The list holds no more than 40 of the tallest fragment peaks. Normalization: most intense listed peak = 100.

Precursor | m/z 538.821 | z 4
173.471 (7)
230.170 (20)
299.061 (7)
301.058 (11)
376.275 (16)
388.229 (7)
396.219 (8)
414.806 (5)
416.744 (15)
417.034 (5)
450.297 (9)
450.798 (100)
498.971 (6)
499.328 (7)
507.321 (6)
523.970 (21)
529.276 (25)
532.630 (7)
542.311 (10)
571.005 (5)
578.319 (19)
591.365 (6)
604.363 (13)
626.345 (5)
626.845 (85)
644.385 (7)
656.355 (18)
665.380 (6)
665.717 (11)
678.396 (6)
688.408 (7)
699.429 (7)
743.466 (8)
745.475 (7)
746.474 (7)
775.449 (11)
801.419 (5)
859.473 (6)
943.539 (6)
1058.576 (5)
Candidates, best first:
#1 [TMT6plex]-VVK[TMT6plex]DPPPEGENK[TMT6plex]R	90%
Mods: a TMT 6/10/11-plex tag on the N-terminus, a TMT 6/10/11-plex tag on K3 and a TMT 6/10/11-plex tag on K12
Formula: C87[13C]12H165N22[15N]3O27
Cleavages seen: 4 of 12
Observed mass: 2151.255 Da
Assignments: 230.170 = whole tag; 416.744 = y5^2+; 450.798 = b4^2+; 499.328 = b5^2+; 578.319 = y8^2+; 626.845 = y9^2+; 1058.576 = y7

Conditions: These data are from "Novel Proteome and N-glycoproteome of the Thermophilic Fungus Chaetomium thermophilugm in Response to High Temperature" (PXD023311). organism=Thermochaetoides thermophila. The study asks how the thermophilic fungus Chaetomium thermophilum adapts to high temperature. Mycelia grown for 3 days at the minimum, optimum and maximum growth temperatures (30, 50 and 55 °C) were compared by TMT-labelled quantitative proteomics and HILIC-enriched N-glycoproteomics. The sample: strain: CGMCC 3.17990; material: mycelium; medium: CCM medium; time: 3 days growth; temperature: 30, 50 and 55 °C mixed in one TMT set; fraction: 1. For digestion, trypsin was used. Which instrument and fragmentation? Q Exactive Plus and HCD.